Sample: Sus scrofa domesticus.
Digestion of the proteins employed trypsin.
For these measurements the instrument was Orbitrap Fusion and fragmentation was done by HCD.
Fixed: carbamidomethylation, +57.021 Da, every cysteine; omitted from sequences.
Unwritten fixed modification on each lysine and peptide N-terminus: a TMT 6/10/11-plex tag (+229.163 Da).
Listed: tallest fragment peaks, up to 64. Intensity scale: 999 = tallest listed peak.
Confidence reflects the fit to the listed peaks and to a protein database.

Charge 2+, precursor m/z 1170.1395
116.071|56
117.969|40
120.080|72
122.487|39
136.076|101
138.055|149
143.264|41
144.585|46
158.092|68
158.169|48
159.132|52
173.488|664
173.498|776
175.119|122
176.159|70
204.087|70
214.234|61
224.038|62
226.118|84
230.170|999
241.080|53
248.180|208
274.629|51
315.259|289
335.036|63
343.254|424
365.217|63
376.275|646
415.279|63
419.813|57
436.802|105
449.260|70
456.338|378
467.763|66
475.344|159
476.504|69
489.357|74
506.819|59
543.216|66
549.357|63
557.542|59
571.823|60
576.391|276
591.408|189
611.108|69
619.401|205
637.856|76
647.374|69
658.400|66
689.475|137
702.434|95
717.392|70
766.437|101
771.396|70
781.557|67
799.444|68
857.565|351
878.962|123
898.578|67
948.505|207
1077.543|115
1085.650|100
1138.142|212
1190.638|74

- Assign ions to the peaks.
  immonium Y (136.076), tag ion (230.170), a1 (315.259), b1 (343.254), y1 (376.275), b2 (456.338), y2 (475.344), y3 (576.391), a3 (591.408), b3 (619.401), y4 (689.475), b4-CH4SO (702.434), b4 (766.437), y6 (857.565), b6-CH4SO (948.505), b7-CH4SO (1077.543), y8 (1085.650), precursor-CH4SO 2+ (1138.142), b8-CH4SO (1190.638)

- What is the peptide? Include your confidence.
  ILYM(ox)MDEINNPALTVK
How sure: 90%
Other possibilities: ILYMM(ox)DEINNPALTVK, 5%

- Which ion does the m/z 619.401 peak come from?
  The identity of the m/z 619.401 peak is b3: the first 3 residues (ILY), charge 1+.

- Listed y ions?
  y1, y2, y3, y4, y6 and y8.